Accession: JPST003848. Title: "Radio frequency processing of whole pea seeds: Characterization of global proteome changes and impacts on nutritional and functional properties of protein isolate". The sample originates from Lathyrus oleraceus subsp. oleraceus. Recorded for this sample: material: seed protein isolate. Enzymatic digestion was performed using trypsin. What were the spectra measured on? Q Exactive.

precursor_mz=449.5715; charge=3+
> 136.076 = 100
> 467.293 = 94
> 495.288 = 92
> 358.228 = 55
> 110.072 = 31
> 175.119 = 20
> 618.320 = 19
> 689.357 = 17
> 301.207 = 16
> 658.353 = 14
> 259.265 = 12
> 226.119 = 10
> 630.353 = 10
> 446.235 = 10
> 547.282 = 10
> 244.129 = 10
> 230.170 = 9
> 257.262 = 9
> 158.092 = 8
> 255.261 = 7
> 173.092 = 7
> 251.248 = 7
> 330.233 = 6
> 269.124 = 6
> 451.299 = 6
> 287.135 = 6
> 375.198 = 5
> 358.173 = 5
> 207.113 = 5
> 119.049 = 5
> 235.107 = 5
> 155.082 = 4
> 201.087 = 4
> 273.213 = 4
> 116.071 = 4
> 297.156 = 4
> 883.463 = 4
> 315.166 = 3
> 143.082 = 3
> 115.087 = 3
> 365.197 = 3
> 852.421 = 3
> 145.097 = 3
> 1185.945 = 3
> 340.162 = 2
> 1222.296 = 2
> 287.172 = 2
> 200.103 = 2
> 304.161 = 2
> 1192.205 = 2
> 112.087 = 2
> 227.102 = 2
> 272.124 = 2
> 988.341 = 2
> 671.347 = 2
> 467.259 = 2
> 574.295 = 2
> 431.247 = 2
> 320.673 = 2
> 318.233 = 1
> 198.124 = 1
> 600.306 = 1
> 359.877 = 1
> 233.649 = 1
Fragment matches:
175.119: y1 +R
304.161: y2 +E
375.198: y3 +A
446.235: y4 +A
547.282: y5 +T
618.320: y6 +A
689.357: y7 +A
852.421: y8 +Y
301.207: b1 +(+229.16)-A
358.228: b2 +G
495.288: b3 +H
658.353: b4 +Y
365.197: b5^2+ +A
158.092: y1-NH3
287.135: y2-NH3
358.173: y3-NH3
600.306: y6-H2O
671.347: y7-H2O
320.673: b4-H2O^2+
883.463: b7-H2O
273.213: a1
330.233: a2
467.293: a3
630.353: a4
115.087: AA-CO internal
143.082: AA internal
145.097: AT-CO internal
155.082: AT-H2O internal
173.092: AT internal
201.087: AE internal
207.113: YA-CO internal
226.119: AAT-H2O internal
235.107: YA internal
244.129: AAT internal
272.124: AAE internal
315.166: AATA internal
110.072: H immonium
112.087: R-NH3 immonium
136.076: Y immonium
230.170: tag ion
Peptide call: (+229.16)-AGHYAATAAER
Confidence: 99%
Modifications: a TMT 6/10/11-plex tag on the N-terminus
Chemical formula: C55[13C]4H92N17[15N]O18
Matched intensity: 88%
Cleavages seen: 10 of 10
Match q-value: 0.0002
Protein's organism: Pisum sativum
Precursor neutral mass: 1345.693 Da
Order not shown by the fragments: none